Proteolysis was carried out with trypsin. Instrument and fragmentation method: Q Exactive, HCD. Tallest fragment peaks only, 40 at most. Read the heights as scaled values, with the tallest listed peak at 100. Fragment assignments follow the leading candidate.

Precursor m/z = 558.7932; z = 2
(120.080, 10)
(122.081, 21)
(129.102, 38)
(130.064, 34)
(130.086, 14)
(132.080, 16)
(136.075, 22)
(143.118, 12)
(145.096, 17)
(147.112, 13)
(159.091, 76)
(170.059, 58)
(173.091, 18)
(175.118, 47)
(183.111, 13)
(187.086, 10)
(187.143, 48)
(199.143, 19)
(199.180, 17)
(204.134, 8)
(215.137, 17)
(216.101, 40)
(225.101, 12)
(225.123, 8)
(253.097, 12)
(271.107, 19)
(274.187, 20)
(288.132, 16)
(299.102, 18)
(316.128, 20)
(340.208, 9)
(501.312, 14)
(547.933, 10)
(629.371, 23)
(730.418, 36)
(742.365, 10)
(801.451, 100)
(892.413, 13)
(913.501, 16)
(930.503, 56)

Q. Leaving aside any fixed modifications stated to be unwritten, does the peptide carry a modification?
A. Negative.

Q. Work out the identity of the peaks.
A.
m/z 175.118: y_1 +R
m/z 274.187: y_2 +V
m/z 501.312: y_4 +QV
m/z 629.371: y_5 +Q
m/z 730.418: y_6 +T
m/z 801.451: y_7 +A
m/z 930.503: y_8 +E
m/z 316.128: b_2 +WE
m/z 288.132: a_2
m/z 145.096: internal AT-CO
m/z 173.091: internal AT
m/z 199.143: internal VV
m/z 159.091: immonium W

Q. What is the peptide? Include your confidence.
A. {"WEATQQVVR": 0.99}

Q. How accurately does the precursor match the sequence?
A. By calculation the m/z is 558.7935, which means an error of -0.5 ppm.

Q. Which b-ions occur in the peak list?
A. b2.

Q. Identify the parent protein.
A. Kallikrein-14 (Klk14, Q8CGR5), residues 84 to 92.